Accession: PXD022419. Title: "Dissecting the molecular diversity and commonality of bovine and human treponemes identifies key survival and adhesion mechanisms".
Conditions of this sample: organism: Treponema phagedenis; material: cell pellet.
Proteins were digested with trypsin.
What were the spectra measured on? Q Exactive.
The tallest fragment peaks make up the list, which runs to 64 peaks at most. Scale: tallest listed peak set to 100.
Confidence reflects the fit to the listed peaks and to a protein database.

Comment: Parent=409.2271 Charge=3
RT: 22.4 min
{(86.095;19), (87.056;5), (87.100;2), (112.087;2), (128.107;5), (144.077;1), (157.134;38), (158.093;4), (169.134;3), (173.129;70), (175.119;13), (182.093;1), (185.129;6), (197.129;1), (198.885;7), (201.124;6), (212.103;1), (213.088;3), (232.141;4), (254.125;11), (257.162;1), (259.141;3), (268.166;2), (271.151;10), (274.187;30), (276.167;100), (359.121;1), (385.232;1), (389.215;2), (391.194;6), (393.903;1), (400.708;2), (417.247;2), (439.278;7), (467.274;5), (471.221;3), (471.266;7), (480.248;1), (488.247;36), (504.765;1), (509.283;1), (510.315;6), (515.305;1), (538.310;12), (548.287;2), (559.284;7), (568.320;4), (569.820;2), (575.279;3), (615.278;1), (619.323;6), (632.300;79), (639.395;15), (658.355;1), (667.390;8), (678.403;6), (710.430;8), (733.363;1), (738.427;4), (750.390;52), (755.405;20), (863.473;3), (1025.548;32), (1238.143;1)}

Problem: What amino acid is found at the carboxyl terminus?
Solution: The residue is arginine (R).

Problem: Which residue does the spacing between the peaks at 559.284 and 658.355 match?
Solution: It works out to 99.071, which fits valine (V) (residue mass 99.068).

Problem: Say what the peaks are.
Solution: 175.119 = y1 +R, 276.167 = y2 +T, 391.194 = y3 +D, 488.247 = y4 +P, 559.284 = y5 +A, 658.355 = y6 +V, 755.405 = y7 +P, 1025.548 = y9 +NR, 569.820 = y10++ +I, 201.124 = b2 +SI, 471.266 = b4 +NR, 568.320 = b5 +P, 667.390 = b6 +V, 738.427 = b7 +A, 158.093 = y1-NH3, 259.141 = y2-NH3, 471.221 = y4-NH3, 504.765 = y9-NH3++, 173.129 = a2, 639.395 = a6, 710.430 = a7, 169.134 = internal PV-CO, 197.129 = internal PV, 213.088 = internal PD, 268.166 = internal PVA, 271.151 = internal NR, 467.274 = internal NRPV, 480.248 = internal PVAPD, 86.095 = imm(L/I), 87.056 = imm(N), 112.087 = imm(R-NH3)

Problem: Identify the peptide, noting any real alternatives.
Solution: SINRPVAPDTR (prob. 0.99)

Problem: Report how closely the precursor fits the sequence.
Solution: Calculated m/z 409.2264 implies an error of +1.6 ppm.